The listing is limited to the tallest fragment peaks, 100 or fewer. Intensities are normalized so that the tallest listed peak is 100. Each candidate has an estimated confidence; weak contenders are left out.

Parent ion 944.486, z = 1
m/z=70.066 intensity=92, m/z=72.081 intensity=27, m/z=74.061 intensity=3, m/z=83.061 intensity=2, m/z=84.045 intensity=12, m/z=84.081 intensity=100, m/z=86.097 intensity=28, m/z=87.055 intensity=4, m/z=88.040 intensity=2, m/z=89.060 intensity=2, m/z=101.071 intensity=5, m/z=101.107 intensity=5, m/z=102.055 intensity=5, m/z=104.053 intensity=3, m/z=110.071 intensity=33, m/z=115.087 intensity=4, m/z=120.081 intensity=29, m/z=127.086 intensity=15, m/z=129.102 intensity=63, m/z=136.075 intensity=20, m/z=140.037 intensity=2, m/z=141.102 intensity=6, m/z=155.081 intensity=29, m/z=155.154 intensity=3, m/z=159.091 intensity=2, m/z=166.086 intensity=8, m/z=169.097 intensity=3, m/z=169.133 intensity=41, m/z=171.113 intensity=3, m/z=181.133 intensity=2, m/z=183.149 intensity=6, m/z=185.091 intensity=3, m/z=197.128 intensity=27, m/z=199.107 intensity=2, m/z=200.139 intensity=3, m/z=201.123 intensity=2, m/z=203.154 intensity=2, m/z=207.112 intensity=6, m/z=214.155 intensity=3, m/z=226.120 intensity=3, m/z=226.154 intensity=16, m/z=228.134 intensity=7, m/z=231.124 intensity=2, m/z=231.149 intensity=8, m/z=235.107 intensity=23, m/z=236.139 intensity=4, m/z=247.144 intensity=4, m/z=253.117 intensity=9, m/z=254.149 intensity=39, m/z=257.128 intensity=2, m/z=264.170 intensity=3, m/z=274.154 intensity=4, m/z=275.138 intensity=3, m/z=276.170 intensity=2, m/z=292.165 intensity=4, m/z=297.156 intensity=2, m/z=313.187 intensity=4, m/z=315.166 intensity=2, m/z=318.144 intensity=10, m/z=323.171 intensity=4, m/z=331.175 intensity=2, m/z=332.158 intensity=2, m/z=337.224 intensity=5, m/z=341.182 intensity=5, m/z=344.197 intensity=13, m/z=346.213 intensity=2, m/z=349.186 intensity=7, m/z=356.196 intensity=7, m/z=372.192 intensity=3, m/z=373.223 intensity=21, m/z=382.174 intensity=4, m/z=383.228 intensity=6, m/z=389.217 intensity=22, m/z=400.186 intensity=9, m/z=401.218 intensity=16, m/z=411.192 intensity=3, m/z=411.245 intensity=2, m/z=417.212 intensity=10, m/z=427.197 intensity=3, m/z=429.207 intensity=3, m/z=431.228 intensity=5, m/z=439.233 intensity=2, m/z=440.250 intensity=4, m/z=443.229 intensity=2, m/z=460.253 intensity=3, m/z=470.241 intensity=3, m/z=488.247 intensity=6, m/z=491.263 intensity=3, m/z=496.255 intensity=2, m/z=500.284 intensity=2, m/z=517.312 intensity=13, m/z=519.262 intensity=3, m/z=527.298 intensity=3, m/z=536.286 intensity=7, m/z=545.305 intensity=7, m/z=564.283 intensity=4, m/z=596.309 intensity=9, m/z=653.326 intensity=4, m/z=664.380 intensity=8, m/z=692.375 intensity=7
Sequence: KYGPVFSF (99%)
Mods: none
Cleavages seen: 5 of 7
From protein: Lanosterol 14-alpha demethylase (CYP51A1, Q16850)
Position in protein: 97-104
Stretches of unproven order: K1-Y2, P4-V5
Fragment annotation: immonium P 70.066, immonium V 72.081, immonium K-NH3 84.081, a1 101.107, immonium F 120.081, immonium Y 136.075, y1 166.086, y2-H2O 235.107, y2 253.117, int(GPV) 254.149, a2 264.170, b2 292.165, int(YGP) 318.144, int(PVF) 344.197, b3 349.186, y3-H2O 382.174, y3 400.186, int(GPVF) 401.218, int(YGPV) 417.212, b4-NH3 429.207, int(PVFS) 431.228, a5 517.312, b5-H2O 527.298, b5 545.305, y5 596.309, y6 653.326, a6 664.380, b6 692.375

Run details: Sampled organism(s): Homo sapiens. Protease: none. The mass spectrometer was Q Exactive.